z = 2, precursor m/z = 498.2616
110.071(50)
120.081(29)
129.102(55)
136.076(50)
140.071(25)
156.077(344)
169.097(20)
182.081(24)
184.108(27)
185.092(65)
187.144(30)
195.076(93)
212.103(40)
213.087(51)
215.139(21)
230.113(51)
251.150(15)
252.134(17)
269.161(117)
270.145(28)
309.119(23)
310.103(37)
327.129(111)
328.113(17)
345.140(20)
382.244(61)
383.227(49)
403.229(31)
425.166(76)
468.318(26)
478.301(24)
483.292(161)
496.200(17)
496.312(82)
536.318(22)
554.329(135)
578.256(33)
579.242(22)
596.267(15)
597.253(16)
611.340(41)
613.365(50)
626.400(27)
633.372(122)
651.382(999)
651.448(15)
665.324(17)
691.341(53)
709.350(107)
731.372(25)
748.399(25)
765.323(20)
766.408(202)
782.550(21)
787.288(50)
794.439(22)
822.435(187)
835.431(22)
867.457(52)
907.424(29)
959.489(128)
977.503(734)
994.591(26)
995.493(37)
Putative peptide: QTDPATLLH (confidence 0.99)
Calculated monoisotopic mass: 994.5084 Da; Mass error: +0.3 ppm; Matched intensity: 63%; Cleavages seen: 8 of 8; From protein: COMM domain-containing protein 2 (COMMD2, Q86X83); Species: Homo sapiens; Observed mass: 994.509 Da
Explained peaks: y1 (156.077), y2 (269.161), y3 (382.244), y4 (483.292), y5 (554.329), y6 (651.382), y7 (766.408), y8 (867.457), b2 (230.113), b3 (345.140), y2-18 (251.150), y5-18 (536.318), y6-18 (633.372), y7-18 (748.399), b2-18 (212.103), b2-17 (213.087), b3-18 (327.129), b3-17 (328.113), b4-17 (425.166), b5-17 (496.200), b6-18 (596.267), b6-17 (597.253), b7-18 (709.350), b8-18 (822.435), int(PA) (169.097), int(TL-28) (187.144), int(TL) (215.139), int(PAT-18) (252.134), int(PAT) (270.145), int(PATL) (383.227), int(PATLL) (496.312), Imm-H (110.071)

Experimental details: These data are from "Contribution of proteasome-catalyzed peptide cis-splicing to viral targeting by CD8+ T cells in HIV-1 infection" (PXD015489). Sampled organism(s): Homo sapiens. Sample conditions: strain: C8166; material: T cell line cells; treatment: uninfected; extract: HLA class I-bound peptides (W6/32 immunoprecipitation). Measurement was carried out with no protease digestion. Instrument used: Orbitrap Fusion Lumos.